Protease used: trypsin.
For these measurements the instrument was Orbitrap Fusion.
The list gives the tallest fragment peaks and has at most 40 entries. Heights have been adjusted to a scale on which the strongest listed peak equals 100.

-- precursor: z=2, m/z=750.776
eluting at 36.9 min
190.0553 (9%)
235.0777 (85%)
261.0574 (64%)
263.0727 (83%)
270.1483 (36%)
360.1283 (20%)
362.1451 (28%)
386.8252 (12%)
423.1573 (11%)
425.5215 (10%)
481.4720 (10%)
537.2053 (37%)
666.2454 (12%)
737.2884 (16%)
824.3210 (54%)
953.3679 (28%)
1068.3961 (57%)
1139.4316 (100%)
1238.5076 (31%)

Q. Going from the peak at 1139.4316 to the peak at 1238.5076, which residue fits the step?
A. gap=99.0760; residue=valine (V); residue mass=99.0684

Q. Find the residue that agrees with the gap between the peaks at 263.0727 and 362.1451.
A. Here the gap is 99.0724, a match for valine (V) with its residue mass of 99.0684.

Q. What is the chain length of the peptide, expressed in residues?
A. 13 residues long.

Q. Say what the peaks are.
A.
y3+	423.1573
y4+	537.2053
y5+	666.2454
y6+	737.2884
y7+	824.3210
y8+	953.3679
y9+	1068.3961
y10+	1139.4316
y11+	1238.5076
b2+	263.0727
b3+	362.1451
a2+	235.0777

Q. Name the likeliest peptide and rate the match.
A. TC(+58.01)VADESAENC(+58.01)DK (0.99)

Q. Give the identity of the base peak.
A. For m/z 1139.4316, the assignment is y10+: the last 10 residues (ADESAENCDK), charge 1+.

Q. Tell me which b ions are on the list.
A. b2 and b3.

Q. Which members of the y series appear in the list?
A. y3, y4, y5, y6, y7, y8, y9, y10 and y11.

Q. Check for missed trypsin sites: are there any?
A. The peptide contains none.